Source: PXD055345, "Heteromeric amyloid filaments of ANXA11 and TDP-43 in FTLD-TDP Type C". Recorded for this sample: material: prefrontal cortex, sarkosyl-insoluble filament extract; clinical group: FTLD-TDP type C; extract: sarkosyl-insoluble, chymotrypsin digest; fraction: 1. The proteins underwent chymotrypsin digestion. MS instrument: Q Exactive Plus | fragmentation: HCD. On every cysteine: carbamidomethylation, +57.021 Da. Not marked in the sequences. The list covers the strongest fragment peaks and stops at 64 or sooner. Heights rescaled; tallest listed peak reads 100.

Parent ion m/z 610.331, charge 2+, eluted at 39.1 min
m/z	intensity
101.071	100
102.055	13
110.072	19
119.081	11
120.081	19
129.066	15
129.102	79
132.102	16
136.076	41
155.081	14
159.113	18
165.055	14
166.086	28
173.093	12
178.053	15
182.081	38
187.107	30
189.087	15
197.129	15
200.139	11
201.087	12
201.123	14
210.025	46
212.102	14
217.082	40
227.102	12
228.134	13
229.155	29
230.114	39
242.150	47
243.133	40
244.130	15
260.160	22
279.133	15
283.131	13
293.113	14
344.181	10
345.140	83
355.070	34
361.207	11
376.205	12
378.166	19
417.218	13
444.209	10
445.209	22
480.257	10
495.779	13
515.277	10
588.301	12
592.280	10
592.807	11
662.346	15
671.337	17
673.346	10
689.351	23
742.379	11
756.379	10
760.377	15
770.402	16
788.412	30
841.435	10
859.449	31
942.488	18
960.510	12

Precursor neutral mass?
Subtract 1.00728 from the m/z and multiply the result by 2: 1218.647 Da.

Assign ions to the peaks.
* 132.102 = y1 +L
* 260.160 = y2 +Q
* 361.207 = y3 +T
* 187.107 = b2 +VS
* 588.301 = b6
* 689.351 = b7 +T
* 788.412 = b8 +V
* 859.449 = b9 +A
* 960.510 = b10 +T
* 242.150 = y2-H2O
* 243.133 = y2-NH3
* 344.181 = y3-NH3
* 671.337 = b7-H2O
* 770.402 = b8-H2O
* 841.435 = b9-H2O
* 942.488 = b10-H2O
* 159.113 = a2
* 101.071 = imm(Q)

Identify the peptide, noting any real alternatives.
VSSAKDTVATQL (99%)

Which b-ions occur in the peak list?
b2, b6, b7, b8, b9 and b10.

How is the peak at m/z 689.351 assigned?
m/z 689.351 = b7; the first 7 residues (VSSAKDT), charge 1+.

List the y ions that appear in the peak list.
y1, y2 and y3.